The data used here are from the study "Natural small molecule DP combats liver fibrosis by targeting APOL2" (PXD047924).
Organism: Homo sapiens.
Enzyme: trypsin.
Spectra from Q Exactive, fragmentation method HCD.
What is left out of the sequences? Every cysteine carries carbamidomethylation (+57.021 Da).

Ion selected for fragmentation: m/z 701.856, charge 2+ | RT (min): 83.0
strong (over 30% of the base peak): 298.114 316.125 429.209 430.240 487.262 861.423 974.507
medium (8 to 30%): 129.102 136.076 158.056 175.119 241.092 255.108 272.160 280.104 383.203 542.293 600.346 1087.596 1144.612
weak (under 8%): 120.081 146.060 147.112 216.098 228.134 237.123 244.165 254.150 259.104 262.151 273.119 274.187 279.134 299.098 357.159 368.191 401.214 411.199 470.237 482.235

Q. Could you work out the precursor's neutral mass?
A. (m/z − 1.00728) × 2 = 1401.697 Da.

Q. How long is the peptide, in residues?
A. It contains 13 residues.

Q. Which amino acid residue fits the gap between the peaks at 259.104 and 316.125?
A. Measured gap 57.021 versus residue mass 57.021: a match to glycine (G).

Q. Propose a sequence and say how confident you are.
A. [Carbamyl]-NTGIICTIGPASR
Assignment confidence: strong, 90%
Also possible: none found

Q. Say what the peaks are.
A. [(175.119, "y1 +R"), (262.151, "y2 +S"), (430.240, "y4 +PA"), (487.262, "y5 +G"), (600.346, "y6 +I"), (861.423, "y8 +CT"), (974.507, "y9 +I"), (1087.596, "y10 +I"), (1144.612, "y11 +G"), (158.056, "b1 +[Carbamyl]-N"), (259.104, "b2 +T"), (316.125, "b3 +G"), (429.209, "b4 +I"), (542.293, "b5 +I"), (470.237, "y5-NH3"), (241.092, "b2-H2O"), (298.114, "b3-H2O"), (299.098, "b3-NH3"), (411.199, "b4-H2O"), (401.214, "a4"), (254.150, "internal-TGI-H2O"), (272.160, "internal-TGI")]

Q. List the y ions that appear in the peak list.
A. y1, y2, y4, y5, y6, y8, y9, y10 and y11.